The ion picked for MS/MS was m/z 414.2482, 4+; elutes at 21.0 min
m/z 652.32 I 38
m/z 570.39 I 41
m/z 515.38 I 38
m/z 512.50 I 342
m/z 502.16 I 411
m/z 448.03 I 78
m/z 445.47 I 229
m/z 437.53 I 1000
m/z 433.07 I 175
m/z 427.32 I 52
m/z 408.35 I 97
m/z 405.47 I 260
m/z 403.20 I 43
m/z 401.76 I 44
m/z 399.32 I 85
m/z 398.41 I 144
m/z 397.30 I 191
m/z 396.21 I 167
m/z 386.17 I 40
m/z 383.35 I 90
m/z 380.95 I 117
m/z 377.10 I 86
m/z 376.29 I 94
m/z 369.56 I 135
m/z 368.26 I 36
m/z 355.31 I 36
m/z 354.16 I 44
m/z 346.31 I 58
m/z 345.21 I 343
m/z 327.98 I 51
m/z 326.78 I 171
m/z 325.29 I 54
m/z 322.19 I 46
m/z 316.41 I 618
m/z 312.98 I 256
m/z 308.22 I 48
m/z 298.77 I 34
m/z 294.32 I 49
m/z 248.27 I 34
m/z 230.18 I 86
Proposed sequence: (+229.16)-DK(+42.01)HIEEVRK(+229.16) (99%)
PTMs: a TMT 6/10/11-plex tag on the N-terminus, acetylation on K2 and a TMT 6/10/11-plex tag on K9
Formula: C67[13C]8H126N18[15N]2O21
Calculated mass: 1652.9615 Da
Error: +1.3 ppm
Protein: Stathmin (STMN1, P16949)
Position in protein: 127-135
Organism: Homo sapiens
Explained peaks: y3++ at 316.41, b3++ at 326.78, b1 at 345.21, y1 at 376.29, y4++ or y7+++ at 380.95, b4++ at 383.35, y8+++ at 437.53, y5++ at 445.47, y6++ at 502.16, b6++ at 512.50, y7++ at 570.39, b3 at 652.32

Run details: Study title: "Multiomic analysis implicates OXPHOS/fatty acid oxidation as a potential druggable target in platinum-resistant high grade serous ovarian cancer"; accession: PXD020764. The origin of the sample is Homo sapiens. Sample details: material: cells; health: high grade serous ovarian cancer; extract: acetyl-lysine peptide enrichment (acetylome); multiplexed conditions: cell line pairs (platinum-sensitive and resistant), carboplatin 8 h, 24 h or vehicle, plus bridge channel. enzyme=trypsin. The peptide ions were fragmented by CID; the mass spectrometer was Orbitrap Fusion. Low-resolution MS/MS; allow 0.5 m/z on fragment masses.